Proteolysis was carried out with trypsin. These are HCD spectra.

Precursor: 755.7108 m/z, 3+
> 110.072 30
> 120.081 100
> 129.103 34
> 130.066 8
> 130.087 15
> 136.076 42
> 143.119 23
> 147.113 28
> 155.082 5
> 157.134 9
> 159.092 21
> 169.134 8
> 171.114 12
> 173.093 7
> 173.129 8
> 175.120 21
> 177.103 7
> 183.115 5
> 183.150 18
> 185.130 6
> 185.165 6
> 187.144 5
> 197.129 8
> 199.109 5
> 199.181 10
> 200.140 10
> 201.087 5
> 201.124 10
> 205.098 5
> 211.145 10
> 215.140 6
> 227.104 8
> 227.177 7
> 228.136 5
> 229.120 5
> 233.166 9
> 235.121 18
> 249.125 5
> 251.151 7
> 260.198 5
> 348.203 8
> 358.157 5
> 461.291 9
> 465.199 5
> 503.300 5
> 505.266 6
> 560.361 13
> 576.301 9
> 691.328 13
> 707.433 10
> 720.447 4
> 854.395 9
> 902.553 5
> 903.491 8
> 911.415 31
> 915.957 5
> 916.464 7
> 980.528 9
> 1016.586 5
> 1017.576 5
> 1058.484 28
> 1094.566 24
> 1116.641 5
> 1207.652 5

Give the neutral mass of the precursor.
The neutral mass is 2264.111 Da, from (m/z − 1.00728) × 3.

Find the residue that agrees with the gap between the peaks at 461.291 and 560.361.
Peak-to-peak difference 99.070; matches valine (V), residue mass 99.068.

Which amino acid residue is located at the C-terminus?
Lysine [K].

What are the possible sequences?
PHLIVFTGDNIFGYDATDAAK
How sure: 99%

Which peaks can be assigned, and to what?
m/z 110.072: immonium H
m/z 120.081: immonium F
m/z 129.103: y1-H2O
m/z 130.087: y1-NH3
m/z 136.076: immonium Y
m/z 147.113: y1
m/z 155.082: AT-H2O internal
m/z 173.093: AT internal
m/z 177.103: FG-CO internal
m/z 199.181: LI-CO internal
m/z 200.140: y2-H2O
m/z 201.124: y2-NH3
m/z 205.098: FG internal
m/z 227.177: LI internal
m/z 228.136: NI internal
m/z 235.121: b2
m/z 249.125: FT internal
m/z 251.151: HL internal
m/z 348.203: b3
m/z 461.291: b4
m/z 505.266: y5
m/z 560.361: b5
m/z 576.301: y6
m/z 691.328: y7
m/z 707.433: b6
m/z 854.395: y8
m/z 911.415: y9
m/z 980.528: b9
m/z 1058.484: y10
m/z 1094.566: b10
m/z 1207.652: b11

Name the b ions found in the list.
b2, b3, b4, b5, b6, b9, b10 and b11.

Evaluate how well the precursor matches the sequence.
Taking 755.7111 as the calculated m/z, the error equals -0.3 ppm.

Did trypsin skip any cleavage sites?
It has none.

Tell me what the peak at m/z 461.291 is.
Assignment for m/z 461.291: b4, i.e. the first 4 residues (PHLI), charge 1+.